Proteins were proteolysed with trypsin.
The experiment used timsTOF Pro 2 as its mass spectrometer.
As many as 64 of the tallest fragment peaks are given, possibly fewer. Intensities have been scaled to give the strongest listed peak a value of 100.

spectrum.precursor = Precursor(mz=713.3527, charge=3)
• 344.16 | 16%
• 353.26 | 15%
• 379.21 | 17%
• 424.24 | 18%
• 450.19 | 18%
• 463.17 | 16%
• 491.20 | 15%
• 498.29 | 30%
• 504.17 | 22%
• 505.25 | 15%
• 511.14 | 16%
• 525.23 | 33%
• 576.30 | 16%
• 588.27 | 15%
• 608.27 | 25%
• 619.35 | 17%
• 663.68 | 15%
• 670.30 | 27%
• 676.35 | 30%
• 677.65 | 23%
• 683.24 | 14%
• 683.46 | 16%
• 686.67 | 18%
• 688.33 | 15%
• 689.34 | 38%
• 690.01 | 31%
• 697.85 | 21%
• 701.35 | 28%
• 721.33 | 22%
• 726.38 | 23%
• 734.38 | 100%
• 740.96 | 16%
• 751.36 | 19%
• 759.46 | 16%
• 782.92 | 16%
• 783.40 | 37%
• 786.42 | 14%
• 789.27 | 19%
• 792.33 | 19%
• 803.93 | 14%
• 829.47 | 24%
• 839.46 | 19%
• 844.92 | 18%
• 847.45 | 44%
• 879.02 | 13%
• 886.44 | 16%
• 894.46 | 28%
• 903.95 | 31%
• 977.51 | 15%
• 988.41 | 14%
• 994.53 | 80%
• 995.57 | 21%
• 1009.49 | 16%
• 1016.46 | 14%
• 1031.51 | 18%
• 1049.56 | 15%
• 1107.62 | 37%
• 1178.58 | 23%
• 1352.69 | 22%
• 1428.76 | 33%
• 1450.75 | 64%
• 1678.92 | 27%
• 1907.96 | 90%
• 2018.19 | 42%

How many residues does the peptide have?
18 residues long.

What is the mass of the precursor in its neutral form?
With 1.00728 as the proton mass, (m/z − 1.00728) × 3 = 2137.036 Da.

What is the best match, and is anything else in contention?
ETTENLVDEIFIDSAWKK (99%)

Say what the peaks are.
424.24 = y7++, 619.35 = y5+, 670.30 = b6-H2O+, 676.35 = y11++, 688.33 = b6+, 734.38 = y6+, 829.47 = y7-H2O+, 847.45 = y7+, 903.95 = y15++, 977.51 = y8-NH3+, 994.53 = y8+, 1107.62 = y9+, 1450.75 = y12+, 1907.96 = y16+

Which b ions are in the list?
b6.

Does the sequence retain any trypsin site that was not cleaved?
No cut occurred after K17, so the count is 1.

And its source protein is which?
Transmembrane protease serine 11A (TMPRSS11A, Q6ZMR5), residues 79 to 96.

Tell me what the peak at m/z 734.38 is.
The peak at m/z 734.38 belongs to y6+, i.e. the last 6 residues (DSAWKK), charge 1+.